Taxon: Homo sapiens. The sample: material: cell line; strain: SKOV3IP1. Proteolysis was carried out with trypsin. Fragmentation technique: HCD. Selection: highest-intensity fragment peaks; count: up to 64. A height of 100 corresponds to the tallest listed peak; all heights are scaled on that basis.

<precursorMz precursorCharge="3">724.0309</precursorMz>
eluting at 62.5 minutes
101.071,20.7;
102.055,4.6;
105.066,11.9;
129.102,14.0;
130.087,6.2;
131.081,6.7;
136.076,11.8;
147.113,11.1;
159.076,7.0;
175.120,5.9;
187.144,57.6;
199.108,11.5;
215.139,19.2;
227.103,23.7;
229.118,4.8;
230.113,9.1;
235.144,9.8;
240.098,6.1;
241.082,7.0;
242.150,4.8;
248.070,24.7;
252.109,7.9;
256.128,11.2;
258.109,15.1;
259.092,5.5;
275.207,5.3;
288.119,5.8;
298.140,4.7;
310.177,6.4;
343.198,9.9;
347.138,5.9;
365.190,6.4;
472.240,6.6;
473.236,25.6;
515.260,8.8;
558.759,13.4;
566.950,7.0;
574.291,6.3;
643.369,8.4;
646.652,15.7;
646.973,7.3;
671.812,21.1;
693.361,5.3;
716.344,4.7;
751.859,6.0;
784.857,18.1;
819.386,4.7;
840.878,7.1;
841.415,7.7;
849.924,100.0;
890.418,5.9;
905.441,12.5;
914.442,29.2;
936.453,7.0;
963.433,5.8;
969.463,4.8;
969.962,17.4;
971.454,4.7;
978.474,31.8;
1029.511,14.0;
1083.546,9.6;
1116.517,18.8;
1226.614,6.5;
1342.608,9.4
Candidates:
* TLQEPVARPSGASSSQTPNDK (90%)
Calculated mass: 2169.0662 Da; Mass error: +2.2 ppm; Intensity explained: 59%; Backbone bonds with an ion: 8 of 20; Protein match: tRNA-uridine aminocarboxypropyltransferase 2 (DTWD2, Q8NBA8); Location: 9-29; Observed mass: 2169.071 Da
Fragment annotation: y17 2+ (849.924), a2 (187.144), y19 2+ (978.474), y18 2+ (914.442), y4 (473.236), internal EP (227.103), immonium Q (101.071), b2 (215.139), y19-NH3 2+ (969.962), internal QE (258.109), y1-H2O (129.102), y18-H2O 2+ (905.441), internal TP (199.108), y1 (147.113), b3 (343.198), internal QT (230.113), y17-NH3 2+ (841.415), internal AS (159.076), internal AS-CO (131.081), b4 (472.240), y1-NH3 (130.087), internal QE-H2O (240.098), y15 2+ (751.859), y9 (963.433), y19-H2O 2+ (969.463), internal LQ (242.150), y14 2+ (716.344), immonium E (102.055)